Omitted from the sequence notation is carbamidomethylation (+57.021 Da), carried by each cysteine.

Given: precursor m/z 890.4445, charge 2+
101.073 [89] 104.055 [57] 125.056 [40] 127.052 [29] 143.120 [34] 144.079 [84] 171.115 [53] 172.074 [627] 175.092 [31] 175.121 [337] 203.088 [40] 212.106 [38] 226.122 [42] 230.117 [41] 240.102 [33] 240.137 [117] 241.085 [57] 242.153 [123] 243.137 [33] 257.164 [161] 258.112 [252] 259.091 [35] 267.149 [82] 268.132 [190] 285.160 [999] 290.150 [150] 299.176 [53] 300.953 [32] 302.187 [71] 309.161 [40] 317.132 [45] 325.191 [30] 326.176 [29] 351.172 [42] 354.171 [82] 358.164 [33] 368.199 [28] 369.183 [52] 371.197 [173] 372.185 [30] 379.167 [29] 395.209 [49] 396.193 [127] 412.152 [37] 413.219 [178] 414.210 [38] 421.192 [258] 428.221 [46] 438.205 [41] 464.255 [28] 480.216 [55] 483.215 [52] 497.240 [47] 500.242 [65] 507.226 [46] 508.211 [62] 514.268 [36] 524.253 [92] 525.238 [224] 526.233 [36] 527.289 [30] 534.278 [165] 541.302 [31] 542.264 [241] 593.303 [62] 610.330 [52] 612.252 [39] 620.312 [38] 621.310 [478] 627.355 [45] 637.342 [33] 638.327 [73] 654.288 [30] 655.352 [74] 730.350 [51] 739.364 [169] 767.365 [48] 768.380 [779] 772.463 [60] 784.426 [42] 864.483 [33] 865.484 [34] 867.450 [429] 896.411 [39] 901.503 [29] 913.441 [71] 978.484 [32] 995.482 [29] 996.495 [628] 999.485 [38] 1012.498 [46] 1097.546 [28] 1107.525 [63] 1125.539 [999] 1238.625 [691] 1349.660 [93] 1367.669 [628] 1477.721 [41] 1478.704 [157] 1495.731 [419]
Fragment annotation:
mz,ion
285.160,b_3
1125.539,y_9
768.380,y_6
1238.625,y_10
996.495,y_8
1367.669,y_11
172.074,b_2
621.310,y_5
867.450,y_7
1495.731,y_12
175.121,y_1
421.192,y_3
258.112,QE internal
542.264,b_5
525.238,b_5-NH3
268.132,b_3-NH3
413.219,b_4
371.197,LQE internal
739.364,y_12-H2O^2
534.278,y_4
257.164,a_3
1478.704,y_12-NH3
290.150,y_2
396.193,b_4-NH3
242.153,LQ internal
1349.660,y_11-H2O
524.253,b_5-H2O
101.073,Q immonium
144.079,a_2
267.149,b_3-H2O
354.171,ELE-H2O internal
655.352,b_6
638.327,b_6-NH3
913.441,b_8
500.242,QELE internal
1107.525,y_9-H2O
104.055,M immonium
299.176,GLQ internal
171.115,GL internal
395.209,b_4-H2O
767.365,b_7-NH3
1012.498,b_9
428.221,GLQE internal
627.355,a_6
230.117,QE-CO internal
1477.721,y_12-H2O
896.411,b_8-NH3
514.268,a_5
143.120,GL-CO internal
243.137,EL internal
240.102,QE-H2O internal
358.164,EEV internal
637.342,b_6-H2O
978.484,y_8-H2O
372.185,ELE internal
995.482,b_9-NH3
Interpretation: NGLQELEEVFSLMDR [99%]
Modified residues: none | Mass error: +13.2 ppm | Share of listed intensity explained: 86% | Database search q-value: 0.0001 | Precursor neutral mass: 1778.874 Da | Order not shown by the fragments: N1-G2

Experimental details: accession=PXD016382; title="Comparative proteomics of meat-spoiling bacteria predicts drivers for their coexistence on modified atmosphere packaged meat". Sample details: material: bacterial cells; medium: meat simulation medium; time: exponential growth phase. Digest: trypsin. Instrument = Q Exactive HF-X; fragmentation = HCD.